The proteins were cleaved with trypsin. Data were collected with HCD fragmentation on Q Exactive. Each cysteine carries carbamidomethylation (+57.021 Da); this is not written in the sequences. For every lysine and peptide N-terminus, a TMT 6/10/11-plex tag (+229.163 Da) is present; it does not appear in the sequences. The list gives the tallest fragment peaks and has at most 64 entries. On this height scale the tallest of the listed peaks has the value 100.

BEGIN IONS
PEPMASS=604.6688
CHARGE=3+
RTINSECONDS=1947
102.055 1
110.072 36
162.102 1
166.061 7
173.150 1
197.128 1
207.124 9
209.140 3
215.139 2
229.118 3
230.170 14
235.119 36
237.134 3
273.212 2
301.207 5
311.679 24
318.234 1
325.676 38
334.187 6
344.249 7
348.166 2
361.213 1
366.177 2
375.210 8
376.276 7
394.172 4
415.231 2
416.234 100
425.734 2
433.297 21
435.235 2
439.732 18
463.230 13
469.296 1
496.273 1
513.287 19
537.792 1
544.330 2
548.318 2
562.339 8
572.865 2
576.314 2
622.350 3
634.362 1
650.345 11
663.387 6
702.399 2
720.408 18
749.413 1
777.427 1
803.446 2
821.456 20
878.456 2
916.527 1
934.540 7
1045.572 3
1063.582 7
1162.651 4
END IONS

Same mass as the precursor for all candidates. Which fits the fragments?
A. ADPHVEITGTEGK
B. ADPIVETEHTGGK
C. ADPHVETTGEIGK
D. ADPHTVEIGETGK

Candidate A: ADPHVEITGTEGK. Totals of matched b and y ions: 19 for A, 5 for B, 14 for C and 11 for D.

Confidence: 99%
Peak identities: 102.06 imm E, 110.07 imm H, 197.13 internal IT-H2O, 207.12 internal PH-CO, 209.14 internal HV-CO, 215.14 internal IT, 229.12 internal VE, 230.17 intact tag, 235.12 internal PH, 237.13 internal HV, 273.21 a1+, 301.21 b1+, 325.68 b4++, 334.19 internal PHV, 348.17 internal HVE-H2O, 366.18 internal HVE, 375.21 b5++, 376.28 y1+, 416.23 b2+, 433.30 y2+, 439.73 b6++, 463.23 internal PHVE, 496.27 b7++, 513.29 b3+, 537.79 b8-H2O++, 544.33 y3-H2O+, 562.34 y3+, 576.31 internal PHVEI, 622.35 a4+, 650.35 b4+, 663.39 y4+, 702.40 y5-H2O+, 720.41 y5+, 749.41 b5+, 803.45 y6-H2O+, 821.46 y6+, 878.46 b6+, 916.53 y7-H2O+, 934.54 y7+, 1045.57 y8-H2O+, 1063.58 y8+, 1162.65 y9+